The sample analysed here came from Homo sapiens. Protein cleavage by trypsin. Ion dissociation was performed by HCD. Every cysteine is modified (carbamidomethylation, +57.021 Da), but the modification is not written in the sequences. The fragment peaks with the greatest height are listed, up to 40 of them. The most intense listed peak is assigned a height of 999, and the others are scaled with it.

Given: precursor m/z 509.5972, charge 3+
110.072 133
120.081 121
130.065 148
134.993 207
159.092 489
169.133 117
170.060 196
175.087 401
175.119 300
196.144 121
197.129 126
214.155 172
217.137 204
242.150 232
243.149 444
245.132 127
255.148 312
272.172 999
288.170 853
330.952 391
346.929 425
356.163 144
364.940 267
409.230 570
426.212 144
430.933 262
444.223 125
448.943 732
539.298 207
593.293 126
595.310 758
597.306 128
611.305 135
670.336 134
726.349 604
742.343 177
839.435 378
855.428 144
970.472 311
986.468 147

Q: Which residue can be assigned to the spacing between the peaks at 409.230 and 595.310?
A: It works out to 186.080, which fits tryptophan (W) (residue mass 186.079).

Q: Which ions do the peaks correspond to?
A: 175.119 (y1 +R), 272.172 (y2 +P), 409.230 (y3 +H), 595.310 (y4 +W), 726.349 (y5 +M), 839.435 (y6 +L), 986.468 (y7 +M[Oxidation]), 255.148 (y2-NH3), 670.336 (b5-H2O), 214.155 (internal-LQ-CO), 217.137 (internal-LM-CO), 242.150 (internal-LQ), 245.132 (internal-LM), 110.072 (H immonium), 159.092 (W immonium)

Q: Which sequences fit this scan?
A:
#1 WLQLM[Oxidation]LMWHPR (probable, 85%)
#2 WLQLMLM[Oxidation]WHPR (unlikely, 10%)